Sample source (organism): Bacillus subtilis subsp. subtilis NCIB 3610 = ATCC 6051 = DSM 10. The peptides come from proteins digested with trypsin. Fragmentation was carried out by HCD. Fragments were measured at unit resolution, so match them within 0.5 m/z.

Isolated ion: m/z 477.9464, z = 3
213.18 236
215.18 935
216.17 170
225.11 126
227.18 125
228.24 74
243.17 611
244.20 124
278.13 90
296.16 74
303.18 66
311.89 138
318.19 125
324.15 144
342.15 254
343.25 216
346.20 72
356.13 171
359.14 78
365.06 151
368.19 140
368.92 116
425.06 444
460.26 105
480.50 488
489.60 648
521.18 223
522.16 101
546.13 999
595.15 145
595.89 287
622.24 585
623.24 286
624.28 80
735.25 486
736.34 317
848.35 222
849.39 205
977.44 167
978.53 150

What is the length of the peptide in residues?
It contains 12 residues.

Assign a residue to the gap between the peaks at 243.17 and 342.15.
A gap of 98.98 fits valine (V), residue mass 99.07.

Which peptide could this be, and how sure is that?
#1 EIVLEILTSMKR: 99%

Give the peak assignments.
546.13 y9^2+
215.18 a2
489.60 y8^2+
243.17 b2
622.24 y5
735.25 y6
425.06 y7^2+
623.24 y5 iso1
342.15 b3
521.18 y4
848.35 y7
977.44 y8
595.15 y10^2+
324.15 b3-H2O
368.19 y6^2+
225.11 b2-H2O
522.16 y4 iso1
359.14 y6-H2O^2+
303.18 y2

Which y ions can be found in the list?
y2, y4, y5, y6, y7, y8, y9 and y10.

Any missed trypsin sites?
1 (after K11).

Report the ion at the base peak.
Ion: y9^2+. m/z: 546.13. Corresponds to the last 9 residues (LEILTSMKR), charge 2+.